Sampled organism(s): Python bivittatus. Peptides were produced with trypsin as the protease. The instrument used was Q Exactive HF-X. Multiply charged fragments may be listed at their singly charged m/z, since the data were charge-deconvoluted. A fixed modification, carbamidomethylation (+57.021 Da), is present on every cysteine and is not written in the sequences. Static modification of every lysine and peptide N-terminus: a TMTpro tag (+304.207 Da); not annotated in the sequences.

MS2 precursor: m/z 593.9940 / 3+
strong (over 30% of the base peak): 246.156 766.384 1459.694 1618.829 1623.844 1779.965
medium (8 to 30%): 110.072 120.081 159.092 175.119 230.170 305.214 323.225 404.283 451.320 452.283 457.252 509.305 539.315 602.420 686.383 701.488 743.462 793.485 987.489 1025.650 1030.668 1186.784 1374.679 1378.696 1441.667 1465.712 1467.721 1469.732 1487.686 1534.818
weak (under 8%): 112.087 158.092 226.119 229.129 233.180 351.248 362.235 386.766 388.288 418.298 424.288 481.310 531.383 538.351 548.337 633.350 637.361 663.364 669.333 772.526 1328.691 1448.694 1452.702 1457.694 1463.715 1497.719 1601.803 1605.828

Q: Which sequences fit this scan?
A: {"FSFWDKDAR": 0.99}

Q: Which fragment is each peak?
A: [(175.119, "y1"), (246.156, "y2"), (793.485, "y4"), (1328.691, "y8"), (452.283, "b1"), (539.315, "b2"), (686.383, "b3"), (987.489, "b5"), (1534.818, "b7"), (158.092, "y1-NH3"), (229.129, "y2-NH3"), (424.288, "a1"), (1779.965, "precursor"), (663.364, "internal DKD"), (112.087, "immonium R-NH3"), (120.081, "immonium F"), (159.092, "immonium W"), (305.214, "cleaved tag")]

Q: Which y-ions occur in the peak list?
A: y1, y2, y4 and y8.

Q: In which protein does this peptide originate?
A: Rae1 protein homolog (RAE1, A0A9F2WK94), residues 297 to 305.